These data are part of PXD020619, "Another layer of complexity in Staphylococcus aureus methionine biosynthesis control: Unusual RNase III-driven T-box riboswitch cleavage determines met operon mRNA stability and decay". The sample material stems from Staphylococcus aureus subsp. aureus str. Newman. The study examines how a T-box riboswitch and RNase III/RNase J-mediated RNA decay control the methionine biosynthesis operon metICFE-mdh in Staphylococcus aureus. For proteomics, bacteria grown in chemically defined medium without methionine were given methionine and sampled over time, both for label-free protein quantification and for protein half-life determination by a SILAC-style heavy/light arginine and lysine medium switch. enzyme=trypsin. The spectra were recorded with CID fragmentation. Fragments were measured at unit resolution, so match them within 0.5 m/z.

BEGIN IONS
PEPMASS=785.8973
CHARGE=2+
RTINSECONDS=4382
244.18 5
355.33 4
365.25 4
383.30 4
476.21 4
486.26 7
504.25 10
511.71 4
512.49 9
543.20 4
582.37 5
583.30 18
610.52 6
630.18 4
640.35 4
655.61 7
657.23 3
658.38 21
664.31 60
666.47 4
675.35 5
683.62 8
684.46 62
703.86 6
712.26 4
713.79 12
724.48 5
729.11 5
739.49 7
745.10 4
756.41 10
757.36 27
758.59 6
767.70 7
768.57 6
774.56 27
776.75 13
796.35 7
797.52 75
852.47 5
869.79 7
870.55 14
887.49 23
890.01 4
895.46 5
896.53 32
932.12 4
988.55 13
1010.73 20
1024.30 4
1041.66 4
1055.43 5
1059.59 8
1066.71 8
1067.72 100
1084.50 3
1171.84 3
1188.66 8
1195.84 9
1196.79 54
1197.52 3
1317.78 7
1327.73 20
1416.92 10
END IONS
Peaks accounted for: 244.18 b3, 365.25 y3-H2O, 383.30 y3, 476.21 a5, 486.26 b5-H2O, 504.25 b5, 512.49 y4, 583.30 y5, 658.38 b7-NH3, 664.31 y12^2+, 666.47 y6-H2O, 675.35 b7, 684.46 y6, 713.79 y13^2+, 756.41 b8-H2O, 757.36 b8-NH3, 774.56 b8, 776.75 p-H2O^2+, 797.52 y7, 870.55 b9-NH3, 887.49 b9, 896.53 y8, 988.55 b10, 1010.73 y9, 1041.66 b11-H2O, 1059.59 b11, 1067.72 y10, 1188.66 b12, 1196.79 y11, 1317.78 b13, 1327.73 y12, 1416.92 b14
Matches:
  SGVMEGNVITAEEVK(+8.01), firm, 99%
Modified residues: a heavy SILAC label on K15 | Molecular formula: C59[13C]6H111N15[15N]2O25S | Calculated monoisotopic mass: 1569.7800 Da | Precursor mass error: +0.0 ppm | Bond coverage: 13 of 14 | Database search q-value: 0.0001 | Protein: Large ribosomal subunit protein uL10 (rplJ, A6QEJ1) | Residues: 110-124 | Species: Staphylococcus aureus | Observed mass: 1569.780 Da | Residues whose order the peaks leave open: S1-G2